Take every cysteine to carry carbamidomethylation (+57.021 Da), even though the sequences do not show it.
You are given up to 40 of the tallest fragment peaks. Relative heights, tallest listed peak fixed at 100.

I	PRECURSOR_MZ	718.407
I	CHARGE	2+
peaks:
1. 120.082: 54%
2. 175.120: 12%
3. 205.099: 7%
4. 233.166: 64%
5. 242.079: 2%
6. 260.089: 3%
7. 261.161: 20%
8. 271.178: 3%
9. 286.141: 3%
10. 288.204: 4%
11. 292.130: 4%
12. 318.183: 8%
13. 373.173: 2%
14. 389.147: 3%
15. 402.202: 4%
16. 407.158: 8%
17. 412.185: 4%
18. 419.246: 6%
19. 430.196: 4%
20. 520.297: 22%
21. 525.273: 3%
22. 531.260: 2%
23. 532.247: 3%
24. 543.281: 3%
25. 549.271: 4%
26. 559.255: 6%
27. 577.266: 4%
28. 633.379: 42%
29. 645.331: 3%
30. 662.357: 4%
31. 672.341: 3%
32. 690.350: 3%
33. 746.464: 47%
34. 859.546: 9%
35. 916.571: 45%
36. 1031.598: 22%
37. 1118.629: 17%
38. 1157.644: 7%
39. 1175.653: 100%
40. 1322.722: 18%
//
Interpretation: IFGSDGLIITMLR, probability 99%
Mods: none; Elemental formula: C65H110N16O18S; Monoisotopic mass: 1434.7905 Da; Cleavages seen: 12 of 12; Stretches of unproven order: none
Peak annotations: 1175.65 (y11) | 233.17 (a2) | 120.08 (F immonium) | 746.46 (y6) | 916.57 (y8) | 633.38 (y5) | 520.30 (y4) | 1031.60 (y9) | 261.16 (b2) | 1322.72 (y12) | 1118.63 (y10) | 175.12 (y1) | 859.55 (y7) | 318.18 (b3) | 407.16 (int(FGSD)) | 205.10 (int(FG)) | 1157.64 (y11-18) | 559.26 (b6-18) | 419.25 (y3) | 662.36 (a7) | 549.27 (a6) | 292.13 (int(FGS)) | 577.27 (b6) | 288.20 (y2) | 690.35 (b7) | 286.14 (int(DGL)) | 271.18 (y2-17) | 260.09 (int(GSD)) | 672.34 (b7-18) | 373.17 (int(SDGL)) | 242.08 (int(GSD-18))

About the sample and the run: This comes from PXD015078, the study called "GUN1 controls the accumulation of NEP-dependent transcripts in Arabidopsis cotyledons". The sample derives from Arabidopsis thaliana. Sample conditions: strain: Col-0; genotype: wild type; material: seedlings (cotyledons); treatment: lincomycin; time: 6 days after sowing; extract: soluble protein fraction. Enzymatic digestion was performed using trypsin. Source instrument: Q Exactive.